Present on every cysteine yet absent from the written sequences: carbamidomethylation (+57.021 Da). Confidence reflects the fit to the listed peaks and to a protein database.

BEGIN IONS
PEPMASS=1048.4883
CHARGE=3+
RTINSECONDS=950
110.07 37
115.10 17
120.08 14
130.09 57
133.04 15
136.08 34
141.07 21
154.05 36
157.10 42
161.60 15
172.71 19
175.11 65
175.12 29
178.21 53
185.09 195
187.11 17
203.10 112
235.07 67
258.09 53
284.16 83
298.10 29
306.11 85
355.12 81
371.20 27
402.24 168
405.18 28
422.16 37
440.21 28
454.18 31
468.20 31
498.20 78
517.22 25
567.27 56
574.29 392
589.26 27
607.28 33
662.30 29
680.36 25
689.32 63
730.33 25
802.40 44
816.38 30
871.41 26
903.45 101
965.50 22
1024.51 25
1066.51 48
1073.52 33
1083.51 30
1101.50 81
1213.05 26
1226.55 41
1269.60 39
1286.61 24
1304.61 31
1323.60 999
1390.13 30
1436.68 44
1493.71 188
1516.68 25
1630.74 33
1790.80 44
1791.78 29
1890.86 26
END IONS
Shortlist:
#1 TTVSM[+15.9949]ALEEYLVCHGIPCYTLDGDNIR, 99%
Calculated monoisotopic mass: 3142.4410 Da
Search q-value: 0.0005
Measured neutral mass: 3142.443 Da
Residues the ladder does not order: V3-M5, L7-E9, Y10-V12, G23-D24, N25-I26
Marked peaks: 1323.60 -> y11 | 574.29 -> y5 | 185.09 -> b2-H2O | 1493.71 -> y13 | 402.24 -> y3 | 203.10 -> b2 | 903.45 -> y8 | 306.11 -> int(SM[+15.9949]A) | 284.16 -> b3-H2O | 355.12 -> int(CHG) | 235.07 -> int(SM[+15.9949]) | 175.11 -> a2 | 689.32 -> y6 | 258.09 -> int(PC) | 1066.51 -> y9 | 1790.80 -> y15 | 802.40 -> y7 | 1436.68 -> y12 | 1226.55 -> y10 | 110.07 -> imm. H | 422.16 -> int(EEY) | 136.08 -> imm. Y | 607.28 -> b6 | 1630.74 -> y14 | 1304.61 -> y22 2+ | 468.20 -> int(CHGI) | 1083.51 -> y18 2+ | 175.12 -> y1 | 662.30 -> y11 2+ | 405.18 -> int(VSM[+15.9949]A) | 371.20 -> b4-H2O | 589.26 -> b6-H2O | 187.11 -> int(VS) | 133.04 -> imm. C(cam)

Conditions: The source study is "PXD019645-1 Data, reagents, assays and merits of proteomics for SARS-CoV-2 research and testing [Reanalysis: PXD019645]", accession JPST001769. Cleaved with trypsin. The mass spectrometer was Orbitrap Fusion Lumos.